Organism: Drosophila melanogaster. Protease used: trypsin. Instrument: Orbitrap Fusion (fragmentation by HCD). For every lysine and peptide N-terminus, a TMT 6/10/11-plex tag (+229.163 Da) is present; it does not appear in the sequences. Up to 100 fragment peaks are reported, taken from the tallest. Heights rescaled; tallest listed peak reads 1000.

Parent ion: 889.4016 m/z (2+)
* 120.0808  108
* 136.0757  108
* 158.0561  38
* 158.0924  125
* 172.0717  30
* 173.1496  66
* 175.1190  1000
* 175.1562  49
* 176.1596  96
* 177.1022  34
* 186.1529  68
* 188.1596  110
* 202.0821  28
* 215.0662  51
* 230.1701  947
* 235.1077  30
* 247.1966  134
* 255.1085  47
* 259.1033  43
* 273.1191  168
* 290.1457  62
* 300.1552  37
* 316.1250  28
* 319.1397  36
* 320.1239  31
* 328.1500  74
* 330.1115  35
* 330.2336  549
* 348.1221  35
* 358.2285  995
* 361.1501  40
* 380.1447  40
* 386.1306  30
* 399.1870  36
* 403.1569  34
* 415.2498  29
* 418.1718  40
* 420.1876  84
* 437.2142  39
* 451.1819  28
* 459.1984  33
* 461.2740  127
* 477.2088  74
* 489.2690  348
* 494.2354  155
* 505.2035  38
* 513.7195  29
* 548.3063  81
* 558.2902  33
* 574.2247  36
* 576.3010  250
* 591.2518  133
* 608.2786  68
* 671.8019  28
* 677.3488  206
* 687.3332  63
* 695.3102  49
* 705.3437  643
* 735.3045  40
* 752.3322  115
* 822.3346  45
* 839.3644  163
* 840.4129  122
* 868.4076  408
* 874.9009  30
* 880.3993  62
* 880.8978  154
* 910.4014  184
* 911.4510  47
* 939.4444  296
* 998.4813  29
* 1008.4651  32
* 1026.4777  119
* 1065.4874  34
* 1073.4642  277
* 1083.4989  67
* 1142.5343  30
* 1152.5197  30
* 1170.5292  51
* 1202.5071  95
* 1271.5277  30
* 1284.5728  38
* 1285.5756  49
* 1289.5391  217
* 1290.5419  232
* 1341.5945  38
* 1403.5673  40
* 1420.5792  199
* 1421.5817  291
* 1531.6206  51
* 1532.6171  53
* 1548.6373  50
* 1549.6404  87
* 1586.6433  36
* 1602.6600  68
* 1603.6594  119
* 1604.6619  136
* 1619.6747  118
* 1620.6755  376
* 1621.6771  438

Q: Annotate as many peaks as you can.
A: {"y1": 175.1190, "y2": 290.1457, "y3": 437.2142, "y4": 494.2354, "y5": 608.2786, "y6": 695.3102, "y7": 752.3322, "y8": 839.3644, "y8^2+": 420.1876, "y9": 910.4014, "y10": 1073.4642, "y11": 1202.5071, "y12": 1289.5391, "y13": 1420.5792, "b1": 358.2285, "b2": 489.2690, "b3": 576.3010, "b4": 705.3437, "b5": 868.4076, "b6": 939.4444, "b7": 1026.4777, "b8": 1083.4989, "b9": 1170.5292, "b10": 1284.5728, "b11": 1341.5945, "y1-NH3": 158.0924, "y2-NH3": 273.1191, "y4-NH3": 477.2088, "y5-NH3": 591.2518, "y7-NH3": 735.3045, "y8-NH3": 822.3346, "y12-H2O": 1271.5277, "b3-H2O": 558.2902, "b4-H2O": 687.3332, "b7-H2O": 1008.4651, "b8-H2O": 1065.4874, "b9-H2O": 1152.5197, "a1": 330.2336, "a2": 461.2740, "a3": 548.3063, "a4": 677.3488, "a5": 840.4129, "a6": 911.4510, "a7": 998.4813, "a9": 1142.5343, "parent-H2O^2+": 880.3993, "parent-NH3^2+": 880.8978, "NG internal": 172.0717, "SN internal": 202.0821, "YA internal": 235.1077, "GSN internal": 259.1033, "GSNG internal": 316.1250, "NGF internal": 319.1397, "GFD internal": 320.1239, "MSE-H2O internal": 330.1115, "MSE internal": 348.1221, "SEY internal": 380.1447, "SEYA internal": 451.1819, "F immonium": 120.0808, "Y immonium": 136.0757, "whole tag": 230.1701, "b10 M+1": 1285.5756, "y12 M+1": 1290.5419, "y13 M+1": 1421.5817}

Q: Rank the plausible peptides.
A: QMSEYASGSNGFDR - 0.99